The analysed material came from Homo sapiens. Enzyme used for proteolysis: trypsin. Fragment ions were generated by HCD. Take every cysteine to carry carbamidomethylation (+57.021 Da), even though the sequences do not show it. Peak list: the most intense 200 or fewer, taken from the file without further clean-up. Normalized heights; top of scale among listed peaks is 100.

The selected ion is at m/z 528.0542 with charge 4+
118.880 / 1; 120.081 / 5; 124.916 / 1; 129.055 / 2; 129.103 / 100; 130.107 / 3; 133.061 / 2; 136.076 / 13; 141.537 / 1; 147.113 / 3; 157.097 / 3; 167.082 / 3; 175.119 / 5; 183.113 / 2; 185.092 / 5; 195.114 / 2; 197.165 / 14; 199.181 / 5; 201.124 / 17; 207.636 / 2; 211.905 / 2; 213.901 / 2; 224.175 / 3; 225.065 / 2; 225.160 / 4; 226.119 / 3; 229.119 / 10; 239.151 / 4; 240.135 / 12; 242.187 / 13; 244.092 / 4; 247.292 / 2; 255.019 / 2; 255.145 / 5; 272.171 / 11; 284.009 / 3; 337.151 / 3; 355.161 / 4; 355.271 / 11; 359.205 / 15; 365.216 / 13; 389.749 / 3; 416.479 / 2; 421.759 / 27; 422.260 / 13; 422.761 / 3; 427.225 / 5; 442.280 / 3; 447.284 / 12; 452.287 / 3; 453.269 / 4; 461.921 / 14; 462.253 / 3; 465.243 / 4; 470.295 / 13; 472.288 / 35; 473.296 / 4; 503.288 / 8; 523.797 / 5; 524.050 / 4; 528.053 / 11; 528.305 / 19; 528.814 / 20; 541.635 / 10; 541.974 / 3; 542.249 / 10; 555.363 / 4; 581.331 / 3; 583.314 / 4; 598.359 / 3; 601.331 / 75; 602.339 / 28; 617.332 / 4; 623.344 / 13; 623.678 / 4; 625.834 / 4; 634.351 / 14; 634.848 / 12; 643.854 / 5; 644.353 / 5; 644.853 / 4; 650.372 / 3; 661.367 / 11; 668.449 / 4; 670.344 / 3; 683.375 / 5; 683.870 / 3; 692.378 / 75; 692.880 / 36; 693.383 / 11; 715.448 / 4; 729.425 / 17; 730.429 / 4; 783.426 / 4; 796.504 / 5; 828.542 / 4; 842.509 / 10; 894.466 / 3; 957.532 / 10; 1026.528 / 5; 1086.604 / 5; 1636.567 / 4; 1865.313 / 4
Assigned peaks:
- 175.119: y1 +R
- 272.171: y2 +P
- 359.205: y3 +S
- 472.288: y4 +L
- 601.331: y5 +E
- 729.425: y6 +K
- 365.216: y6^2
- 842.509: y7 +L
- 421.759: y7^2
- 957.532: y8 +D
- 643.854: y11^2 +SLE
- 692.378: y12^2 +P
- 461.921: y12^3
- 623.344: y16^3
- 242.187: b2 +KL
- 355.271: b3 +L
- 470.295: b4 +D
- 598.359: b5 +Q
- 634.351: b11^2
- 255.145: y2-NH3
- 583.314: y5-H2O
- 683.375: y12-H2O^2
- 224.175: b2-H2O
- 225.160: b2-NH3
- 452.287: b4-H2O
- 453.269: b4-NH3
- 581.331: b5-NH3
- 625.834: b11-NH3^2
- 523.797: precursor-NH3^4
- 528.053: precursor^4
- 157.097: internal PS-CO
- 167.082: internal PS-H2O
- 183.113: internal SL-H2O
- 185.092: internal PS
- 201.124: internal SL
- 229.119: internal LD
- 244.092: internal DQ
- 542.249: internal PSLED
- 422.260: y7^2 isotope
- 422.761: y7^2 2nd isotope
- 462.253: y12^3 isotope
- 473.296: y4 isotope
- 524.050: precursor-NH3^4 isotope
- 528.305: precursor^4 isotope
- 602.339: y5 isotope
- 623.678: y16^3 isotope
- 634.848: b11^2 isotope
- 644.353: y11^2 isotope
- 644.853: y11^2 2nd isotope
- 683.870: y12-H2O^2 isotope
- 692.880: y12^2 isotope
- 693.383: y12^2 2nd isotope
- 730.429: y6 isotope
Suggested sequence: KLLDQKPSLEDLKELSPR
Confidence: confident
Modified residues: none
Mass error: +1.7 ppm
Bond coverage: 14 of 17
Organism: Homo sapiens
Precursor neutral mass: 2108.188 Da